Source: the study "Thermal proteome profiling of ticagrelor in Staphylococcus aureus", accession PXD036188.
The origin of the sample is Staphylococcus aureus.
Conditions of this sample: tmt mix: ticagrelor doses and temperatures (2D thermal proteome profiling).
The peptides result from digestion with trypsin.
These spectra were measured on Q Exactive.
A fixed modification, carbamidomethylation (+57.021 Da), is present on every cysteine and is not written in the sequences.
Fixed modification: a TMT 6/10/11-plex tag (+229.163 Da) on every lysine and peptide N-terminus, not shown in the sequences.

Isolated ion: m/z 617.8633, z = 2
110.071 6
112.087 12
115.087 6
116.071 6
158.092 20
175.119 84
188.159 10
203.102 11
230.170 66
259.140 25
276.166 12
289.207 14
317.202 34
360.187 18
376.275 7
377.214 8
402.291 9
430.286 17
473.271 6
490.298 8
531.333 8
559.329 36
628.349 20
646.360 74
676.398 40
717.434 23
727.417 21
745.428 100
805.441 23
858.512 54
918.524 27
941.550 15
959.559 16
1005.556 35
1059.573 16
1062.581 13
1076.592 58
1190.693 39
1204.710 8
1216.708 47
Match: SLESVLTTR (very high)
PTMs: only the fixed ones; Elemental formula: C50[13C]4H96N13[15N]O18; Calculated mass: 1233.7132 Da; Explained intensity: 76%; Cleavages seen: 8 of 8; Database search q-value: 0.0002; Neutral mass: 1233.712 Da
What each peak is: 175.119 y1 | 276.166 y2 | 377.214 y3 | 490.298 y4 | 676.398 y6 | 805.441 y7 | 918.524 y8 | 317.202 b1 | 430.286 b2 | 559.329 b3 | 646.360 b4 | 745.428 b5 | 858.512 b6 | 959.559 b7 | 158.092 y1-NH3 | 259.140 y2-NH3 | 360.187 y3-NH3 | 473.271 y4-NH3 | 628.349 b4-H2O | 727.417 b5-H2O | 941.550 b7-H2O | 289.207 a1 | 402.291 a2 | 531.333 a3 | 717.434 a5 | 203.102 internal-TT | 112.087 immonium R-NH3 | 230.170 cleaved tag